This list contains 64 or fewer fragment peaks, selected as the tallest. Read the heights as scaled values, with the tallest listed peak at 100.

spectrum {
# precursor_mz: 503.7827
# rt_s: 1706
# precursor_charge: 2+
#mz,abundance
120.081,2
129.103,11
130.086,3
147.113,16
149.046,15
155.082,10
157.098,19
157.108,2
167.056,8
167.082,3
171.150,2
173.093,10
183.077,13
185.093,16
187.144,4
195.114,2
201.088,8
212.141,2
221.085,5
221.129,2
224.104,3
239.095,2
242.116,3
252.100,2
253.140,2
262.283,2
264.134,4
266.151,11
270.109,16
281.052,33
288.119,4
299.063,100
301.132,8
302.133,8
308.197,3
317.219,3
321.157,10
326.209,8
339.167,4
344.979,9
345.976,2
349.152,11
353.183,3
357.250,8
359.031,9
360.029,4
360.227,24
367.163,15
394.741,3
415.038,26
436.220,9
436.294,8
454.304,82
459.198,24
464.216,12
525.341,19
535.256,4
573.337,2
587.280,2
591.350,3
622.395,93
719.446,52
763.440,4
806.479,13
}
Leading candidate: EASPPAPPLK (99%)
PTMs: none
Precursor mass error: +1.3 ppm
Share of listed intensity explained: 58%
Bonds covered: 7 of 9
Protein: V-type proton ATPase 116 kDa subunit a 2 (ATP6V0A2, Q9Y487)
Taxon: Homo sapiens
Measured neutral mass: 1005.551 Da
Annotated peaks: 129.103 [y1-H2O], 130.086 [y1-NH3], 147.113 [y1], 157.098 [SP-CO internal], 167.082 [SP-H2O internal], 173.093 [a2], 183.077 [b2-H2O], 185.093 [SP internal], 195.114 [PP internal], 201.088 [b2], 266.151 [PPA internal], 270.109 [b3-H2O], 288.119 [b3], 308.197 [PPL internal], 353.183 [ASPP internal], 357.250 [y3], 360.227 [y7++], 367.163 [b4-H2O], 394.741 [y8-H2O++], 436.294 [y4-H2O], 454.304 [y4], 464.216 [b5-H2O], 525.341 [y5], 535.256 [b6-H2O], 573.337 [PPAPPL internal], 622.395 [y6], 719.446 [y7], 806.479 [y8]

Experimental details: Source species: Homo sapiens. Fragmentation type: HCD.